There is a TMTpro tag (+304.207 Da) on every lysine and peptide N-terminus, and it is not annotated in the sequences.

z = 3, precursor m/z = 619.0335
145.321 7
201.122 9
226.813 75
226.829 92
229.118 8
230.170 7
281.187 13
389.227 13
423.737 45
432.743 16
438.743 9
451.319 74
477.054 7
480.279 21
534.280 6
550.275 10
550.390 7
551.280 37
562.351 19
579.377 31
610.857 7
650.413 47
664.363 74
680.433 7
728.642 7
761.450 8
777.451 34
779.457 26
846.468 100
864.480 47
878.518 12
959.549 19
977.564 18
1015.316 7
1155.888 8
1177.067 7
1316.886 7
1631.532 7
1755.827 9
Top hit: MDLLSLVEAQK
Chance of being right: 0.99
Mods: only the fixed ones; Elemental formula: C70[13C]14H145N15[15N]4O24S; Theoretical neutral mass: 1854.0782 Da; Mass error: +0.3 ppm; Share of listed intensity explained: 59%; Organism: Bdellovibrio bacteriovorus; Precursor neutral mass: 1854.079 Da; Order not fixed by the main ion series: M1-D2
Fragment matches: 846.47 (b5-H2O), 664.36 (b3), 451.32 (y1), 650.41 (y3), 864.48 (b5), 551.28 (b2), 777.45 (b4), 579.38 (y2), 779.46 (y4), 562.35 (y2-NH3), 959.55 (b6-H2O), 977.56 (b6), 878.52 (y5), 201.12 (LS internal), 229.12 (DL internal), 761.45 (y4-H2O)

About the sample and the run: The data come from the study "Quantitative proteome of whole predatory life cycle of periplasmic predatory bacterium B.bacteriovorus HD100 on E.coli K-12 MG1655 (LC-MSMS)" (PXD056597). The sample under study is from Bdellovibrio bacteriovorus HD100. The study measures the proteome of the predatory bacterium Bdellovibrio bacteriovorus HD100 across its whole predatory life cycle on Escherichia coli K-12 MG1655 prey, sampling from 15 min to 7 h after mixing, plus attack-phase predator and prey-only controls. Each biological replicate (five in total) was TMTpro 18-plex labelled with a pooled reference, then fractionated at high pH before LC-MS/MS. Conditions of this sample: strain: HD100 and K-12 MG1655; material: cell pellet; genotype: wild type; medium: Ca/HEPES buffer. Digest: trypsin. What were the spectra measured on? Orbitrap Fusion Lumos.